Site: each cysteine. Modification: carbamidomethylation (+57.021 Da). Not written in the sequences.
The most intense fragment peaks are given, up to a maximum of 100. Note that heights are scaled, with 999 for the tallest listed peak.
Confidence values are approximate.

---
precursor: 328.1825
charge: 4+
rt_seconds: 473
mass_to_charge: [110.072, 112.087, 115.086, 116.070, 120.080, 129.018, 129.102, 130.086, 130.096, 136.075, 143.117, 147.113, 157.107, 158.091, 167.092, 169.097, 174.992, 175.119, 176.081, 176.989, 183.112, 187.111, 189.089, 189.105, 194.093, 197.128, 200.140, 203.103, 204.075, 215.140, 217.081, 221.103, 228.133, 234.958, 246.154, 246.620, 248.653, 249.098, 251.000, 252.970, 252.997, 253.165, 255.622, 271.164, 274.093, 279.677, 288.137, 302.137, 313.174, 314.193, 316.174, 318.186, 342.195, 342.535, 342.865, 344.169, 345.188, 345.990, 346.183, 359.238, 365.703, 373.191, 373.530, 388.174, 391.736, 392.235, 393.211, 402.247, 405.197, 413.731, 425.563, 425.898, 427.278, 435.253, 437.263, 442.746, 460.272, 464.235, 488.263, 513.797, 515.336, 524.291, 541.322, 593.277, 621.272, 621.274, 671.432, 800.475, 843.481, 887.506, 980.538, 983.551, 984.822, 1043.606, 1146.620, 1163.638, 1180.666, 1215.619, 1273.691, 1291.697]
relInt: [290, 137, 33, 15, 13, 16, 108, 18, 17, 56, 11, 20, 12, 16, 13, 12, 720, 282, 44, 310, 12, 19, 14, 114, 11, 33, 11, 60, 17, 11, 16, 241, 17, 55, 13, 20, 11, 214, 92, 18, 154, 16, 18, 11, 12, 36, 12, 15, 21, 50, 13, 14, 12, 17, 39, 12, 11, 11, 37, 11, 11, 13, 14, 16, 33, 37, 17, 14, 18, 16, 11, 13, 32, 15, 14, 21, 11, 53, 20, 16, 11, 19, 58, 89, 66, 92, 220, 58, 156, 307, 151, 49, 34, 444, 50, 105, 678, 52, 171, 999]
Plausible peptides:
#1 EHRSELNLRR (very high, 99%)
Mods: none | Chemical formula: C53H92N22O17 | Calculated monoisotopic mass: 1308.7011 Da | Precursor mass error: -0.1 ppm | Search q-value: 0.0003 | Taxon: Homo sapiens | Observed mass: 1308.701 Da | Order not fixed by the main ion series: N7-R9
What each peak is: immonium H at 110.072; immonium R-NH3 at 112.087; y1-H2O at 157.107; y1-NH3 at 158.091; y1 at 175.119; b3-H2O++ at 203.103; b4-H2O++ at 246.620; b2-H2O at 249.098; b4++ at 255.622; y4-NH3++ at 271.164; y4++ at 279.677; y2-NH3 at 314.193; y6-H2O++ at 391.736; b3-H2O at 405.197; y3-NH3 at 427.278; y7-H2O++ at 435.253; y8-NH3++ at 513.797; y4-NH3 at 541.322; b5-H2O at 621.274; y5 at 671.432; y6 at 800.475; y7 at 887.506; y8 at 1043.606; y9-NH3 at 1163.638; y9 at 1180.666

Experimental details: This sample is of Homo sapiens origin. The sample: strain: LN308 glioblastoma cell line; material: conditioned medium (secretome); medium: serum-free DMEM; extract: ethanol-precipitated proteins, tryptic digest. Proteolysis was carried out with trypsin. Instrument = Q Exactive.